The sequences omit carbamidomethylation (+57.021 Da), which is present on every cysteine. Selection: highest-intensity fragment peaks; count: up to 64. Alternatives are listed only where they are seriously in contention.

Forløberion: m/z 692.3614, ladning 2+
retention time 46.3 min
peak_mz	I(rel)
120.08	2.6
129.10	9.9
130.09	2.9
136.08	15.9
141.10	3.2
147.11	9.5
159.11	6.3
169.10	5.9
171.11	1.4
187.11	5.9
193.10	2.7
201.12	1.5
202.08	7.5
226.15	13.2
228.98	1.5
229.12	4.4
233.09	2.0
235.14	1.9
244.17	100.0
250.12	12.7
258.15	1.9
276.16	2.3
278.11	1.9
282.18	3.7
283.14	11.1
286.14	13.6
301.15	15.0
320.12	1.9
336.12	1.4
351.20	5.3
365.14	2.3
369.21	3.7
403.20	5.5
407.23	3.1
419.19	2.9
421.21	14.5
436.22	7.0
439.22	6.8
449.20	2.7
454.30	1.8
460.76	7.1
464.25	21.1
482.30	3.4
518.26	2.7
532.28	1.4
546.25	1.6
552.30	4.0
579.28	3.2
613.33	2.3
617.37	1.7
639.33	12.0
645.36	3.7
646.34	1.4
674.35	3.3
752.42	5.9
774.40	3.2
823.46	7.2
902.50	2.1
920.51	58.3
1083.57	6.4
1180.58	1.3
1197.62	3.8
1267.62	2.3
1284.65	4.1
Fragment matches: y1+ (147.11), y2+ (276.16), y3+ (439.22), y4+ (552.30), y5+ (639.33), y6+ (752.42), y7+ (823.46), y8+ (920.51), y8++ (460.76), y9+ (1083.57), y10+ (1197.62), y11+ (1284.65), b2+ (187.11), b3+ (301.15), y1-H2O+ (129.10), y1-NH3+ (130.09), y2-H2O+ (258.15), y3-H2O+ (421.21), y8-H2O+ (902.50), y10-NH3+ (1180.58), y11-NH3+ (1267.62), b2-H2O+ (169.10), b3-H2O+ (283.14), a2+ (159.11), internal IS (201.12), internal SN (202.08), internal NY-CO (250.12), internal NY (278.11), internal PAI (282.18), internal SNY (365.14), internal PAIS (369.21), internal PAISL (482.30), internal PAISLY (645.36), imm(Y) (136.08)
Possible sequences: {"VSNYPAISLYEK": "high"}
Modifications: none | Precursor mass error: +0.0 ppm | Bond coverage: 11 of 11 | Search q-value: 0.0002

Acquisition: Conditions of this sample: organism: Metallosphaera javensis and Candidatus Micrarchaeota ARM-1; material: whole cells; treatment: co-culture with symbiont ARM-1. The proteins were cleaved with trypsin. Peptides were fragmented with HCD and the spectra were recorded on Orbitrap Exploris 480.